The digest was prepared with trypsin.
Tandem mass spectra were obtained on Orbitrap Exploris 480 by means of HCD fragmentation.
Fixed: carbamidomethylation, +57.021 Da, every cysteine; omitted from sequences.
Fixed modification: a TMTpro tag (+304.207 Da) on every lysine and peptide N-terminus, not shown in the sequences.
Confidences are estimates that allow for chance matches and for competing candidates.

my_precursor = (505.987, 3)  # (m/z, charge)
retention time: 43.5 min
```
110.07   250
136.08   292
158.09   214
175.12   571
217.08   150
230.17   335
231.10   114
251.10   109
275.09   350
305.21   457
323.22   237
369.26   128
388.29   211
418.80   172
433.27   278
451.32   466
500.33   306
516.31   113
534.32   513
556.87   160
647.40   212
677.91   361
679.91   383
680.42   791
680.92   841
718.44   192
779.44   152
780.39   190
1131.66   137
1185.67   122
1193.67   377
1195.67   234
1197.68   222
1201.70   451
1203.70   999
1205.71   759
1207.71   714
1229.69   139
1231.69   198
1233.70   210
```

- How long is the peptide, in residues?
  It has 7 residues.

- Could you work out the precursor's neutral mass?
  The m/z less the proton mass (1.00728), all multiplied by 3, is 1514.939 Da.

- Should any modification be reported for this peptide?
  No modifications to list.

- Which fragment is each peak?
  175.12 → y1 +R
779.44 → y6
369.26 → b1++ +K
418.80 → b2++ +V
500.33 → b3++ +Y
556.87 → b4++ +I
158.09 → y1-NH3
136.08 → immonium Y
305.21 → tag ion

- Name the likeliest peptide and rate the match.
  KVYIQTR
Confidence: very strong

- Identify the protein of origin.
  ADAMTS-like protein 1 (ADAMTSL1, Q8N6G6), residues 868 to 874.

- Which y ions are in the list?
  y1 and y6.